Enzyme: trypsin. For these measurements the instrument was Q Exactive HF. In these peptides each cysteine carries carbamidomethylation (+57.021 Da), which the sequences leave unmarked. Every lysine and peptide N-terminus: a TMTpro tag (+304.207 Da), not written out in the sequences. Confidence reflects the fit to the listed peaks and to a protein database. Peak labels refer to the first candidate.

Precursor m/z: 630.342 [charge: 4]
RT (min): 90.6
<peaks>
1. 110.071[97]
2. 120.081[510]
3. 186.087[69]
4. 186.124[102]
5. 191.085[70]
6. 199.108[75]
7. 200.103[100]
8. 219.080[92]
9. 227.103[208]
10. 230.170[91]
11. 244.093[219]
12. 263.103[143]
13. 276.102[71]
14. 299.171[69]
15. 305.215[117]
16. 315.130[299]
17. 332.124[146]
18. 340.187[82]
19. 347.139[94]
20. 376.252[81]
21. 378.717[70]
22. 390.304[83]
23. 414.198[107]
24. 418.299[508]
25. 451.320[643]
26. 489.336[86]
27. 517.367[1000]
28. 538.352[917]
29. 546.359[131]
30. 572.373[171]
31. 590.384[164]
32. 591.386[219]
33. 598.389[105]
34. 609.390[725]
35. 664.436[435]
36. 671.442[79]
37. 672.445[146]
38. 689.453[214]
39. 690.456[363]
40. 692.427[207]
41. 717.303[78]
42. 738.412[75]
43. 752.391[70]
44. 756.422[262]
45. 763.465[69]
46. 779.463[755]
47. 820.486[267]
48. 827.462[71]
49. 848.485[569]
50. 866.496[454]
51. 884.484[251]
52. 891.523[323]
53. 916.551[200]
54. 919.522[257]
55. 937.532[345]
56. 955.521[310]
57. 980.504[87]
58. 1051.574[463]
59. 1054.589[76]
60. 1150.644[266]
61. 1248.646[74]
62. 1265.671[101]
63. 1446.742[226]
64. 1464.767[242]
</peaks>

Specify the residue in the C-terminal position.
K = lysine.

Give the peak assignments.
451.320 y1 +K | 538.352 y2 +S | 609.390 y3 +A | 756.422 y4 +M[+15.9949] | 378.717 y4++ | 827.462 y5 +A | 884.484 y6 +G | 955.521 y7 +A | 1054.589 y8 +V | 418.299 b1 +I | 517.367 b2 +V | 664.436 b3 +F | 779.463 b4 +D | 866.496 b5 +S | 937.532 b6 +A | 1051.574 b7 +N | 1150.644 b8 +V | 1265.671 b9 +D | 1464.767 b11 +QA | 692.427 y4-CH4SO | 738.412 y4-H2O | 763.465 y5-CH4SO | 820.486 y6-CH4SO | 891.523 y7-CH4SO | 848.485 b5-H2O | 919.522 b6-H2O | 1248.646 b9-NH3 | 390.304 a1 | 186.087 internal AN | 191.085 internal AM[+15.9949]-CO | 200.103 internal QA | 219.080 internal AM[+15.9949] | 244.093 internal DQ | 263.103 internal FD | 276.102 internal GAM[+15.9949] | 299.171 internal QAV | 315.130 internal DQA | 347.139 internal AGAM[+15.9949] | 414.198 internal VDQA | 120.081 imm. F | 305.215 intact tag

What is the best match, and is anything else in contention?
#1 IVFDSANVDQAVAGAM[+15.9949]ASK 99%

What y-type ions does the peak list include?
y1, y2, y3, y4, y5, y6, y7 and y8.